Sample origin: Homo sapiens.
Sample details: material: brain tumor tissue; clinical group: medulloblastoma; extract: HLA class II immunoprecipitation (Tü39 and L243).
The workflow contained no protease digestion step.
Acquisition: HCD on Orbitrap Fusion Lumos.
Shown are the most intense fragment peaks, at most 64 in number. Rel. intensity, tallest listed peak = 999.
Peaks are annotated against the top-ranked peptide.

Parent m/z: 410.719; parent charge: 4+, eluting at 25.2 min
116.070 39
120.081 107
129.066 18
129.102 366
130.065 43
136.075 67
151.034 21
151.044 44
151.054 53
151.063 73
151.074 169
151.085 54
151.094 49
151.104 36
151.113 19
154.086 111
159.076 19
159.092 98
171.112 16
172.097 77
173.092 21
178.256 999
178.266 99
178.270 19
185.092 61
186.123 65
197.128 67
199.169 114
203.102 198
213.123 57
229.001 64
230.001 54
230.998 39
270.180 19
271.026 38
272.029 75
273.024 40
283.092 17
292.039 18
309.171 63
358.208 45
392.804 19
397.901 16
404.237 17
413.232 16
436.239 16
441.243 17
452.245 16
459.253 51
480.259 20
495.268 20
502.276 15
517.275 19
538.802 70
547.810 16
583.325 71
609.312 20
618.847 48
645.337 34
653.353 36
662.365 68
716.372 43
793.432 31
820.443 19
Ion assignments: 203.102 [y2+], 120.081 [b3-H2O++], 159.092 [W immonium], 583.325 [b11++], 538.802 [b10-H2O++], 662.365 [b13++], 185.092 [y2-H2O+], 459.253 [b5+], 618.847 [b12++], 358.208 [b4+], 716.372 [b7+], 653.353 [b13-H2O++], 645.337 [b6+], 517.275 [int KTTW], 129.066 [b2+], 441.243 [b5-H2O+], 547.810 [b10++]
Rank 1: AGKTTWAIKHAASNPS, probability 99%
Calculated monoisotopic mass: 1638.8478 Da
Explained intensity: 23%
Protein's organism: Homo sapiens
Residues the ladder does not order: A1-G2, K3-T4, I8-H10, P15-S16